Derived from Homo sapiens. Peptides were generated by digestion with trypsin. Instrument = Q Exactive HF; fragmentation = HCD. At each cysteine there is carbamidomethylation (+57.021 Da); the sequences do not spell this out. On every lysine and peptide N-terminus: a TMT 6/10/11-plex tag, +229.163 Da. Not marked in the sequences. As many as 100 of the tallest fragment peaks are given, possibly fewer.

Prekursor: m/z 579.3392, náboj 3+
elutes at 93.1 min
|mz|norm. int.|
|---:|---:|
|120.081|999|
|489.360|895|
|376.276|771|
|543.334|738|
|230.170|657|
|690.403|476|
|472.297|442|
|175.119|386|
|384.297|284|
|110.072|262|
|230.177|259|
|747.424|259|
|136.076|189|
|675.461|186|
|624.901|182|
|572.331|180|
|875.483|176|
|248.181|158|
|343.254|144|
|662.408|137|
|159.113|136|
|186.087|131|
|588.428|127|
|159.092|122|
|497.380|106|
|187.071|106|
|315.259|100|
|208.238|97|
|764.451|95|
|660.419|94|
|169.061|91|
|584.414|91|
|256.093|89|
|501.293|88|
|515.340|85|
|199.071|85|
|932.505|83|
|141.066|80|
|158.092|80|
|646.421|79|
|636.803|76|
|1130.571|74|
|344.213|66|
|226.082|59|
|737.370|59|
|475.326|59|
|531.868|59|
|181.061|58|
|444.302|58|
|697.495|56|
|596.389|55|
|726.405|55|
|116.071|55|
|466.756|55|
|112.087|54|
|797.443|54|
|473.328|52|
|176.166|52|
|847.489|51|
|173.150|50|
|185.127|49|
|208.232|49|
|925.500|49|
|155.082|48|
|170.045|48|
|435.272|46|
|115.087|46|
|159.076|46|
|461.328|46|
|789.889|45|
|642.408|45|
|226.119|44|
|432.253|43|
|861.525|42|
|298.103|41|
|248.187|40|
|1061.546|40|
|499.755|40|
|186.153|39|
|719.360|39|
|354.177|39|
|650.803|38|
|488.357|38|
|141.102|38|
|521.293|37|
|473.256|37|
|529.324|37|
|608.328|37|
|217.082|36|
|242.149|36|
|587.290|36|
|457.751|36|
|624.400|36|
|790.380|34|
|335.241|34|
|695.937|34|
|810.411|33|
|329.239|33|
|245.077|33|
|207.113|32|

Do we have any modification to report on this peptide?
Nope.

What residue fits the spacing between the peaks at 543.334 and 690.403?
Gap: 147.069 | Match: phenylalanine (F) | Residue mass: 147.068

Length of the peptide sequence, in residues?
12 amino acid residues.

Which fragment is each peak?
376.276 y1 +K; 489.360 y2 +L; 588.428 y3 +V; 675.461 y4 +S; 861.525 y6 +GE; 343.254 b1 +L; 472.297 b2 +E; 543.334 b3 +A; 690.403 b4 +F; 747.424 b5 +G; 875.483 b6 +Q; 932.505 b7 +G; 1061.546 b8 +E; 1130.571 b9-H2O; 315.259 a1; 444.302 a2; 515.340 a3; 662.408 a4; 847.489 a6; 158.092 int. GQ-CO; 159.076 int. GE-CO; 169.061 int. GE-H2O; 186.087 int. GQ; 187.071 int. GE; 199.071 int. ES-H2O; 217.082 int. ES; 120.081 imm. F; 230.170 intact tag

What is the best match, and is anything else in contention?
LEAFGQGESVLK
Reliability: 99%